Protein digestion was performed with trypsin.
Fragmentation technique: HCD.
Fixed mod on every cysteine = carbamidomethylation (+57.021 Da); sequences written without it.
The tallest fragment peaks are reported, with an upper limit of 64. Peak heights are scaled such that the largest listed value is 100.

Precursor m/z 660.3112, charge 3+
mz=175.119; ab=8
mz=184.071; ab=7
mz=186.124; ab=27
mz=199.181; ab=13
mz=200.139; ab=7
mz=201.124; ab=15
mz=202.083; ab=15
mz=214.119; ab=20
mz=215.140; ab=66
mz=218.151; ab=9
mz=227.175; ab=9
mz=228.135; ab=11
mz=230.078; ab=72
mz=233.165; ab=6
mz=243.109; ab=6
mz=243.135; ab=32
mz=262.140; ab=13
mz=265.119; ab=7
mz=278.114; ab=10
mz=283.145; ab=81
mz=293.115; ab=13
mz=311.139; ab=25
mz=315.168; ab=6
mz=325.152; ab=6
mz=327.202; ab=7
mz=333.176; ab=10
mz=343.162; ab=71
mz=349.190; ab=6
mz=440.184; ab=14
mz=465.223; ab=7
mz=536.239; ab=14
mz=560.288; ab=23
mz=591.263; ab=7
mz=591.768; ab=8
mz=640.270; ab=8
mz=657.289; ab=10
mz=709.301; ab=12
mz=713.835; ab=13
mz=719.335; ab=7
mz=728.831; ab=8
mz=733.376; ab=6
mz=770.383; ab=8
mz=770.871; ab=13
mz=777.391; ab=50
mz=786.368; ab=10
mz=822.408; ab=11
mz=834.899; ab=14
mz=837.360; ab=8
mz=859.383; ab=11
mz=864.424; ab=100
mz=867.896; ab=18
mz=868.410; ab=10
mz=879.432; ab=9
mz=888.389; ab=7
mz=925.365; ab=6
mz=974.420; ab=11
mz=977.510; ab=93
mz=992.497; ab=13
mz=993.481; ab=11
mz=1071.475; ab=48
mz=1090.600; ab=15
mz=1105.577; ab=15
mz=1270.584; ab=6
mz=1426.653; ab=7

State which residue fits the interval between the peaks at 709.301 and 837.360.
The gap equals 128.059 and corresponds to glutamine (Q), which has a residue mass of 128.059.

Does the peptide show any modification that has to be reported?
No, none to report.

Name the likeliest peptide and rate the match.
{"FYEILNQPHQACEMAK": "very strong"}

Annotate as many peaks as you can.
200.139 (y2-H2O), 201.124 (y2-NH3), 218.151 (y2), 283.145 (a2), 311.139 (b2), 349.190 (y3), 440.184 (b3), 536.239 (y9^2+), 591.263 (y10-H2O^2+), 591.768 (y10-H2O^2+ 13C), 657.289 (y11^2+), 709.301 (y6), 713.835 (y12^2+), 770.383 (y13^2+), 834.899 (y14^2+), 837.360 (y7), 974.420 (y8), 1071.475 (y9), 1426.653 (y12)

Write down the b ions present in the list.
b2 and b3.

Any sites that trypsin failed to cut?
Count: 0.

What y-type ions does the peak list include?
y2, y3, y6, y7, y8, y9, y11, y12, y13 and y14.

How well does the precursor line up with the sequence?
+2.1 ppm, based on a calculated m/z of 660.3098.